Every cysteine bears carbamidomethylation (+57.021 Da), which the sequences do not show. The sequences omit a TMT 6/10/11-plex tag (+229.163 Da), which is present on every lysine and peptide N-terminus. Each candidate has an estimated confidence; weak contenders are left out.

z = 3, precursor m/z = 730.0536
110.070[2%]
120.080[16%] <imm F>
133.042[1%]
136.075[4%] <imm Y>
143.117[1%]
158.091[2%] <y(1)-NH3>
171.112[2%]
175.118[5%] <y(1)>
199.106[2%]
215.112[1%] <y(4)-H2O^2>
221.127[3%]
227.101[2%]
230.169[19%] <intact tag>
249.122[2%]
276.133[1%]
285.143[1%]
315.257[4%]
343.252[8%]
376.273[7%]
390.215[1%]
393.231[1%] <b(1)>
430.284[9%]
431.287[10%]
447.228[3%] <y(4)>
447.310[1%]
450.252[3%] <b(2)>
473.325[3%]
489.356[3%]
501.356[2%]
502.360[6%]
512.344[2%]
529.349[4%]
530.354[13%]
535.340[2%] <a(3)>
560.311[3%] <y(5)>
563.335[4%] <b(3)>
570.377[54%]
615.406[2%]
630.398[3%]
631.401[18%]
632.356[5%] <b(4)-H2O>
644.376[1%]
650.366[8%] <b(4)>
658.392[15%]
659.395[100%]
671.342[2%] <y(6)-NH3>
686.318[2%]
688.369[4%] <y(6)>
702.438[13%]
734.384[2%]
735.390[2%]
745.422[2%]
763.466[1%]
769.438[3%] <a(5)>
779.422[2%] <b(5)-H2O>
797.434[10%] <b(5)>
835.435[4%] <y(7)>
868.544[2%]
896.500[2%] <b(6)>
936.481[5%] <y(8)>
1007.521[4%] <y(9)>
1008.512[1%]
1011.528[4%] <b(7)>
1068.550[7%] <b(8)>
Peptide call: YGISFVDGLATFQISNAR [99%]
Calculated monoisotopic mass: 2187.1527 Da
Error: -6.3 ppm
Measured neutral mass: 2187.139 Da
Stretches of unproven order: S15-A17

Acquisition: Peptides were generated by digestion with trypsin. Which fragmentation method? HCD.